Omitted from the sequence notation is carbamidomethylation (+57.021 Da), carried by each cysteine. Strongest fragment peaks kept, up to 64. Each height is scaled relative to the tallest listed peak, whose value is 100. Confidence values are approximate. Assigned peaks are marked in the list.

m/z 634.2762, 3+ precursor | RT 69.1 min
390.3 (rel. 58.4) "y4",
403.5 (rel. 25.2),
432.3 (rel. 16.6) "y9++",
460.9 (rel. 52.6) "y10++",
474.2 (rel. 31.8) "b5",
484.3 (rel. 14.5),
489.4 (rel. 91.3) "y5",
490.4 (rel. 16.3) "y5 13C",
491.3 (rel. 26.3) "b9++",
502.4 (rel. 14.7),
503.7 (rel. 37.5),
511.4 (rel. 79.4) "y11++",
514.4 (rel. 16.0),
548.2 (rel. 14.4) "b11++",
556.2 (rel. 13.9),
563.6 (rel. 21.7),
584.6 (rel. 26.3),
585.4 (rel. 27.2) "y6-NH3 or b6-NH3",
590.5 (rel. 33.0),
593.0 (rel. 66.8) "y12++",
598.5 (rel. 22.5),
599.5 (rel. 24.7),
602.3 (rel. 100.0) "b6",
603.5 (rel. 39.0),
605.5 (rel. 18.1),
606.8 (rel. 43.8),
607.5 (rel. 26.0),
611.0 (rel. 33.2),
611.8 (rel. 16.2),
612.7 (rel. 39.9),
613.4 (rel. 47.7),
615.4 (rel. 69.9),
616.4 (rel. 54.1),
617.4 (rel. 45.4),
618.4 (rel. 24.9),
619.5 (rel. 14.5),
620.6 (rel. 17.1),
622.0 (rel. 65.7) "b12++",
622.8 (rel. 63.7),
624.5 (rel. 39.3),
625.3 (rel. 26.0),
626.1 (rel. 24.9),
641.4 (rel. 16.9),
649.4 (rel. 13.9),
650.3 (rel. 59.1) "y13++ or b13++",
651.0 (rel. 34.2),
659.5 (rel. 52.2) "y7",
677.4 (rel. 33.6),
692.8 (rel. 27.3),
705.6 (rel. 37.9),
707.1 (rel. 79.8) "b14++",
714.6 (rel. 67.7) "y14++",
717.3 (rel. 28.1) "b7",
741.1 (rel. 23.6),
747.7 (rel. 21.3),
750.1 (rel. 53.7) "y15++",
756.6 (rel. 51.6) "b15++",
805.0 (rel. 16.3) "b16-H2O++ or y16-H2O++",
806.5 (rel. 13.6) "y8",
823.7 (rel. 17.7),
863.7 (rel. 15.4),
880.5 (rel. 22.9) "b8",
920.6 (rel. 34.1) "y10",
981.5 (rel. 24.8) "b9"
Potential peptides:
  GGCQAQDYTGGM[Oxidation]GIVN[Deamidated]GAK (95%)
Share of listed intensity explained: 50%; Bonds covered: 11 of 18; Organism: Homo sapiens; Measured neutral mass: 1899.807 Da; Stretches of unproven order: G1-Q4, G13-I14, N16-K19

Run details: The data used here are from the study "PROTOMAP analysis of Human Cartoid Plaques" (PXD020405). Sampled organism(s): Homo sapiens. The study compares the proteome of ruptured (ulcerated) regions of human carotid atherosclerotic plaques with stable plaque tissue from the same specimens, using the PROTOMAP approach. Sample details: material: carotid atherosclerotic plaque tissue; clinical group: carotid atherosclerosis; method: SDS-PAGE in-gel tryptic digest, label-free LC-MS/MS; fraction: gel band 3. Digestion: trypsin. For these spectra the fragmentation method was CID. Fragments were measured at unit resolution, so match them within 0.5 m/z.